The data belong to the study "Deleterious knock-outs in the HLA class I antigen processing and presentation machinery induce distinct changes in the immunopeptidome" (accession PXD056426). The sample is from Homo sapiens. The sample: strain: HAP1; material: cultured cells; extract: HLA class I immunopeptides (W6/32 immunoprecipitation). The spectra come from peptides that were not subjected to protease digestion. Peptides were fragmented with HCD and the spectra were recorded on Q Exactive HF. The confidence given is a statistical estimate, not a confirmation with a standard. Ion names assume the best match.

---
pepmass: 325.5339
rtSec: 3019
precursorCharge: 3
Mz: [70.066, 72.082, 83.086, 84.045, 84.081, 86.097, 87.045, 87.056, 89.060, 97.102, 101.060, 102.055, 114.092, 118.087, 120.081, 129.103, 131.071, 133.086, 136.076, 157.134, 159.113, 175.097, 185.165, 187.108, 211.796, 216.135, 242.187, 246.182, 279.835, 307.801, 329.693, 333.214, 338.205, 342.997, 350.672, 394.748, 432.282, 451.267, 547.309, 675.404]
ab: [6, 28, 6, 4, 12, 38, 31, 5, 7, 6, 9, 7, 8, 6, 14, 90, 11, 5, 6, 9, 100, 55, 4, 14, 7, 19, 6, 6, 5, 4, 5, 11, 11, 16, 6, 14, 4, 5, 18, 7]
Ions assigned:
a2	159.113
immonium L/I	86.097
immonium V	72.082
int SK	216.135
y5	547.309
y7^2+	394.748
b2	187.108
immonium K-NH3	84.081
y6^2+	338.205
y3	333.214
y6	675.404
int LK	242.187
y2	246.182
y1	118.087
y6-NH3^2+	329.693
y4	432.282
First choice: SVLKDVSKV
Chance of being right: 0.99
Mods: none
Elemental formula: C43H79N11O14
Calculated monoisotopic mass: 973.5808 Da
Precursor mass error: -0.9 ppm
Share of listed intensity explained: 48%